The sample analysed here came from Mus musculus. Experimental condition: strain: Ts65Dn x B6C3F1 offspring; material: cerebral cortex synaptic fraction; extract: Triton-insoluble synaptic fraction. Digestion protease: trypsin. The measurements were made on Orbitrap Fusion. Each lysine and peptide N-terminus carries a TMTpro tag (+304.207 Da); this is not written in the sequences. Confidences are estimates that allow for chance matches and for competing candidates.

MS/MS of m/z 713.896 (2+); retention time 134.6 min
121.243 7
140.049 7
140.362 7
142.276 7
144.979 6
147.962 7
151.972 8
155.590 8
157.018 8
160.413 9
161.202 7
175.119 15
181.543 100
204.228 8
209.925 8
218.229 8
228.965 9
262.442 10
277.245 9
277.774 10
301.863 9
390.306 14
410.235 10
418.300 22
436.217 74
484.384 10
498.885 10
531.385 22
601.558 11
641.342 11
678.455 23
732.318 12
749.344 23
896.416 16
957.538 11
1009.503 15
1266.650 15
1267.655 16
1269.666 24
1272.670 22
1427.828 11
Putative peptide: LLDPDPEPAR
Confidence: 90%
Modifications: only the fixed ones | Monoisotopic mass: 1425.7788 Da | Backbone bonds with an ion: 3 of 9 | From protein: Leucine rich repeat containing 37A (Lrrc37a, B1AWG4) | Organism: Mus musculus | Measured neutral mass: 1425.777 Da
Fragment ions: {"175.119": "y1", "390.306": "a1", "418.300": "b1", "531.385": "b2", "896.416": "y8", "1009.503": "y9"}